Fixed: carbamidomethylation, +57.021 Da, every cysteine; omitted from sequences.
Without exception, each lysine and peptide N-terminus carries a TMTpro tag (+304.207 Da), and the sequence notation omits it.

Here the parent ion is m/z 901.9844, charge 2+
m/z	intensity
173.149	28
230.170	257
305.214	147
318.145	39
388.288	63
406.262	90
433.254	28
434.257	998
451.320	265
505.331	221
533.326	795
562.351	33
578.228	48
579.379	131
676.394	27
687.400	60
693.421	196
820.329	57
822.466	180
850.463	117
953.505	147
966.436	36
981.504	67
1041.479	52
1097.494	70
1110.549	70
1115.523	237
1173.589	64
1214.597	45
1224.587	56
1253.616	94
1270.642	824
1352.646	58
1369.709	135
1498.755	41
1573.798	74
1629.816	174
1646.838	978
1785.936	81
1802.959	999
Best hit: EVPGYMENQK
Confidence in the match: confident, 99%
PTMs: only the fixed ones
Mass error: +0.7 ppm
Intensity explained: 73%
Bonds covered: 9 of 9
From protein: Protein S100-A10 (S100A10, A0A9F2QC61)
Residues: 38-47
Neutral mass: 1801.954 Da
Order not fixed by the main ion series: none
Ion assignments: {"y1": 451.320, "y2": 579.379, "y3": 693.421, "y4": 822.466, "y5": 953.505, "y7": 1173.589, "y8": 1270.642, "y9": 1369.709, "b1": 434.257, "b2": 533.326, "b4": 687.400, "b5": 850.463, "b6": 981.504, "b7": 1110.549, "b8": 1224.587, "b9": 1352.646, "y2-NH3": 562.351, "y3-NH3": 676.394, "y8-NH3": 1253.616, "a1": 406.262, "a2": 505.331, "p": 1802.959, "int(PGY)": 318.145, "int(PGYME)": 578.228, "tag ion": 305.214}

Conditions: Source species: Python bivittatus. Experimental condition: material: heart ventricle tissue; mixed: pooled feeding timepoints (TMT multiplex). Proteins were proteolysed with trypsin. These spectra were measured on Q Exactive HF-X. Processing: isotope clusters collapsed and converted to charge 1; other peaks left as measured.